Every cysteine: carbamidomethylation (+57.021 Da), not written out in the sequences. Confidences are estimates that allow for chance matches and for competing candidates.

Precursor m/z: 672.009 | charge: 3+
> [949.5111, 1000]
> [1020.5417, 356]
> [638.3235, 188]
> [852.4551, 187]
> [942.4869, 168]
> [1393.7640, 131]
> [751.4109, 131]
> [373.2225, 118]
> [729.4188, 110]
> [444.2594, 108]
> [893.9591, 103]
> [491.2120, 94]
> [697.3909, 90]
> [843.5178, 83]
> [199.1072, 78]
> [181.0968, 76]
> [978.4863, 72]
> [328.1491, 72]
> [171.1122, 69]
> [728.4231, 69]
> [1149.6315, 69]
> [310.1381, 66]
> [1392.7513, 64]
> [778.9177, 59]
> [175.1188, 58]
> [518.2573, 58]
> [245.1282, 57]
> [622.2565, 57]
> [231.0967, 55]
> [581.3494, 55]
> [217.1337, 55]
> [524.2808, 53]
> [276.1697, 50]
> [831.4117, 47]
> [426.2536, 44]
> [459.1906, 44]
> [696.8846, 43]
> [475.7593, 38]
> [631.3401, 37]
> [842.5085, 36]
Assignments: y1 +R 175.1188, y2 +T 276.1697, y4 +FT 524.2808, y5 +N 638.3235, y6 +I 751.4109, y7 +T 852.4551, y8 +P 949.5111, y9 +A 1020.5417, y12 +PFK 1392.7513, y12^2 696.8846, b4 459.1906, b5 +Y 622.2565, internal-PT-CO 171.1122, internal-PT-H2O 181.0968, internal-PT 199.1072, internal-PF-CO 217.1337, internal-TE 231.0967, internal-PF 245.1282, internal-PTE-H2O 310.1381, internal-PTE 328.1491, internal-PFK 373.2225, internal-PFKA 444.2594, internal-PTEY 491.2120
Peptide candidates: {"MPTEYPFKAPTINFTTR": "99%"}
Elemental formula: C93H140N22O26S
Theoretical neutral mass: 2013.0030 Da
Bonds covered: 10 of 16
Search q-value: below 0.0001

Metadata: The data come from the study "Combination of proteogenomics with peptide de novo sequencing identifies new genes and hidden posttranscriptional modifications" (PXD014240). In terms of species, the sample is from Sordaria macrospora. Proteins were proteolysed with trypsin.